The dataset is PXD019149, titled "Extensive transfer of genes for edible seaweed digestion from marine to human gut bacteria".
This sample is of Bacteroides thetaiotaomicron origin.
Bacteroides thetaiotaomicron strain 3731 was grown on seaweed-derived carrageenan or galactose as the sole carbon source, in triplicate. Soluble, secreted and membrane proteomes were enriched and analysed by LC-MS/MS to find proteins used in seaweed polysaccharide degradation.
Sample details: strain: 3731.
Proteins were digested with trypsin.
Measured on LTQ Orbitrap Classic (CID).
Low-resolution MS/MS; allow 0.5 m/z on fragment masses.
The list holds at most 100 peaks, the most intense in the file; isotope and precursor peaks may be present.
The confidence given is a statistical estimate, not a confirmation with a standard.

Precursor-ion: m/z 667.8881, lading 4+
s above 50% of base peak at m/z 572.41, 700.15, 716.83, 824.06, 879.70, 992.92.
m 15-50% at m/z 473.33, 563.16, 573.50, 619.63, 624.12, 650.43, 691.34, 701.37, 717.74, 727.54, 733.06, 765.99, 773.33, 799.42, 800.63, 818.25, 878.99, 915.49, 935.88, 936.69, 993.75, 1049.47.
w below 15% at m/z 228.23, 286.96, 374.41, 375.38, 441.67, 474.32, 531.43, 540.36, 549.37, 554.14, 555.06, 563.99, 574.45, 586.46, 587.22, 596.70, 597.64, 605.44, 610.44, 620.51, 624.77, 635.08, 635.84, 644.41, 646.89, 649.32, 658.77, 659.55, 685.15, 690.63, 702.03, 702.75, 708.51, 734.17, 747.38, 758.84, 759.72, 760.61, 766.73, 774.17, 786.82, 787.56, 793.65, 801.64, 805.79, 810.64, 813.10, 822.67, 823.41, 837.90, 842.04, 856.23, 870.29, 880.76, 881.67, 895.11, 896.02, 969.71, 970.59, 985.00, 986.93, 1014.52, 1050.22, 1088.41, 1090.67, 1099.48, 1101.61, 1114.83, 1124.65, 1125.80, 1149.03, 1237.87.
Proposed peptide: SLIRPELADELYDKILNIVVVQK
Certainty: 99%
Calculated mass: 2667.5211 Da
Error: +0.8 ppm
Share of listed intensity explained: 49%
Protein match: AraC family transcriptional regulator (BatF92_31980, A0A0P0F2J8)
Organism: Bacteroides thetaiotaomicron
Residues whose order the peaks leave open: S1-E6, L7-A8, D9-E10, D13-K14, V21-K23
Assignments:
- 374.41: y3 +VQK
- 473.33: y4 +V
- 572.41: y5 +V
- 799.42: y7 +NI
- 635.08: y11++
- 716.83: y12++ +Y
- 773.33: y13++ +L
- 895.11: y15++ +DE
- 658.77: y17+++ +LA
- 1124.65: b10
- 563.16: b10++
- 1237.87: b11 +L
- 619.63: b11++
- 822.67: b14++ +YDK
- 878.99: b15++ +I
- 586.46: b15+++
- 935.88: b16++ +L
- 624.12: b16+++
- 992.92: b17++ +N
- 1049.47: b18++ +I
- 733.06: b19+++ +V
- 765.99: b20+++ +V
- 549.37: b5-H2O
- 375.38: y3 isotope
- 474.32: y4 isotope
- 573.50: y5 isotope
- 1125.80: b10 isotope